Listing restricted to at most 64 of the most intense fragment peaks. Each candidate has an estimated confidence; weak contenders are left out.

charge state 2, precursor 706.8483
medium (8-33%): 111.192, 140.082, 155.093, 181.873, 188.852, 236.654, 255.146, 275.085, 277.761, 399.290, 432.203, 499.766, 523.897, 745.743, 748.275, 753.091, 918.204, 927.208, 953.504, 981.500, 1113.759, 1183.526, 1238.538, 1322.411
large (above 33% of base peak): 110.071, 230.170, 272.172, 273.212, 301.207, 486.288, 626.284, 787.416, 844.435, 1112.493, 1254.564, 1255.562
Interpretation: [TMT6plex]-AGQATEGHC[Carbamidomethyl]PR
Probability correct: 0.99
Formula: C54[13C]4H94N19[15N]O19S
Mass error: -0.6 ppm
Matched intensity: 57%
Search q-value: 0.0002
Protein match: Selenocysteine-specific elongation factor (EEFSEC, P57772)
Residues: 398-408
Protein's organism: Homo sapiens
Residues the ladder does not order: G2-Q3, A4-E6, P10-R11
Labelled peaks: 272.172 -> y2+, 432.203 -> y3+, 626.284 -> y5+, 1112.493 -> y10+, 301.207 -> b1+, 486.288 -> b3+, 787.416 -> b6+, 844.435 -> b7+, 981.500 -> b8+, 255.146 -> y2-NH3+, 273.212 -> a1+, 953.504 -> a8+, 110.071 -> imm H, 230.170 -> intact tag

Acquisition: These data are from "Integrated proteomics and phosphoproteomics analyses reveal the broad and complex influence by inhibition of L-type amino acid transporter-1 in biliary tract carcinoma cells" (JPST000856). The sample material stems from Homo sapiens. Recorded for this sample: strain: KKU-100; material: biliary tract cancer cells; extract: whole proteome. Protease used: trypsin. MS/MS acquired on Q Exactive.